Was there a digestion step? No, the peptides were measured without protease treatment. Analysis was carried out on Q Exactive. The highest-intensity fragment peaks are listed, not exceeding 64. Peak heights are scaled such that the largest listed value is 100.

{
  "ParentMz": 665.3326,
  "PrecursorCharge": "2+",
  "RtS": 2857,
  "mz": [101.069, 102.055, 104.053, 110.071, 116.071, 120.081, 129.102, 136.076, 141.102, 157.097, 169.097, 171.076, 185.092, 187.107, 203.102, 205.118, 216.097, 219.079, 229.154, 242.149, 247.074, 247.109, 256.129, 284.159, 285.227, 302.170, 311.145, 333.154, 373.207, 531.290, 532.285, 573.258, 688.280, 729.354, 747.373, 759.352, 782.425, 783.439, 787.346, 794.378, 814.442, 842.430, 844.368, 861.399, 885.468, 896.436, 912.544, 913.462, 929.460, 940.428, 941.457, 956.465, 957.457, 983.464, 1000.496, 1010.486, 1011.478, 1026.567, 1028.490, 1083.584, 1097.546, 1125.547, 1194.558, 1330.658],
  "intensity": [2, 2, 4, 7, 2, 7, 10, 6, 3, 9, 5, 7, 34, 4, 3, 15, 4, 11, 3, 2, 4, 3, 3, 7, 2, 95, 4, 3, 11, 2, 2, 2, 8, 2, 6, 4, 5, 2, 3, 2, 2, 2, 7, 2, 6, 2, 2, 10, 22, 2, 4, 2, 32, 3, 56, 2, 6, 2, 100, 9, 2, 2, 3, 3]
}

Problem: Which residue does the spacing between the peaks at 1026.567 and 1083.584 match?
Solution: The separation is 57.017, consistent with glycine (G) at residue mass 57.021.

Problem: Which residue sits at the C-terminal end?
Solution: V = valine.

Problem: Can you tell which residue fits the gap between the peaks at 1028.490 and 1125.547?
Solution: Spacing 97.057 -> proline (P), residue mass 97.053.

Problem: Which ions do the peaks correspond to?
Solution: y2 +SV at 205.118, y3 +P at 302.170, y4 +A at 373.207, y10 at 1026.567, y11 +G at 1083.584, b2 +DM at 247.074, b6 at 688.280, b7 +V at 787.346, b8 +G at 844.368, b9 +L at 957.457, b10 +A at 1028.490, b11 +P at 1125.547, y2-18 at 187.107, y3-18 at 284.159, b9-17 at 940.428, b10-18 at 1010.486, b12-18 at 1194.558, a2 at 219.079, a7 at 759.352, a9 at 929.460, a10 at 1000.496, a11 at 1097.546, internal VG-28 at 129.102, internal AP-28 at 141.102, internal VG at 157.097, internal AP at 169.097, internal PS at 185.092, internal GLA at 242.149, internal APS at 256.129, M immonium at 104.053

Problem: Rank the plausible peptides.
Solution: DMGNNRVGLAPSV
P(correct): 99%

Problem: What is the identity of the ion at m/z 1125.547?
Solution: m/z 1125.547 = b11; the first 11 residues (DMGNNRVGLAP), charge 1+.

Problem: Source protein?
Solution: Gastricsin (Pgc, Q9D7R7), residues 380 to 392.

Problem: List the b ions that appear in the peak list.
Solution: b2, b6, b7, b8, b9, b10 and b11.

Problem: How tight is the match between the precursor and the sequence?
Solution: 0.0 ppm, based on a calculated m/z of 665.3326.